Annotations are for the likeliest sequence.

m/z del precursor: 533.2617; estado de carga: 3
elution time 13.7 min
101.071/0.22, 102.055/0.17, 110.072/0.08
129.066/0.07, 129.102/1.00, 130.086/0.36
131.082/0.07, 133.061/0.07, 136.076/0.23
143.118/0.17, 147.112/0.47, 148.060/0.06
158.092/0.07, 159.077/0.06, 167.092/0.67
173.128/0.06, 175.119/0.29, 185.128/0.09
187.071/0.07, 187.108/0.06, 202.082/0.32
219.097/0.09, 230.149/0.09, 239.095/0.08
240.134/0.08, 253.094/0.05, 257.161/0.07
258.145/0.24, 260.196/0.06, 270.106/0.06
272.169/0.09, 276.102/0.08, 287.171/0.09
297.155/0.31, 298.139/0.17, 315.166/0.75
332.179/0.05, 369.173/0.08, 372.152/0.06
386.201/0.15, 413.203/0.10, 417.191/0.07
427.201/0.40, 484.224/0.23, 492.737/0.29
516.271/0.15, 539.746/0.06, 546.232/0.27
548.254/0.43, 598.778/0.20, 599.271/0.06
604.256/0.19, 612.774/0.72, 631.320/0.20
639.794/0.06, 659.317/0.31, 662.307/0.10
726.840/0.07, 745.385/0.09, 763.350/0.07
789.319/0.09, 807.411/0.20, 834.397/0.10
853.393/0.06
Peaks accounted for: 147.112 (y(1)) | 745.385 (y(6)) | 417.191 (b(3)) | 546.232 (b(4)) | 659.317 (b(5)) | 853.393 (b(6)) | 427.201 (b(6)²⁺) | 484.224 (b(7)²⁺) | 548.254 (b(8)²⁺) | 612.774 (b(9)²⁺) | 662.307 (b(10)²⁺) | 129.102 (y(1)-H2O) | 130.086 (y(1)-NH3) | 257.161 (y(2)-H2O) | 258.145 (y(2)-NH3) | 604.256 (b(9)-NH3²⁺) | 631.320 (a(5)) | 372.152 (internal-NQE) | 101.071 (imm Q) | 102.055 (imm E) | 110.072 (imm H)
Top hit: RMEELH[+57.0215]NQEVQK (90%)
Modified residues: carbamidomethylation on H6
Precursor mass error: -2.9 ppm
Intensity explained: 49%
Bond coverage: 9 of 11
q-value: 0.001
Protein match: Non-POU domain-containing octamer-binding protein (Nono, Q99K48)
Neutral mass: 1596.763 Da

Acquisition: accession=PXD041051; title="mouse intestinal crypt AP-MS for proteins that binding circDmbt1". Organism of origin: Mus musculus. Sample details: material: intestinal crypt protein extract; treatment: circDmbt1 RNA probe pull-down; extract: biotin RNA probe pull-down eluate. The digest was prepared with trypsin. Tandem mass spectra were obtained on Q Exactive by means of HCD fragmentation.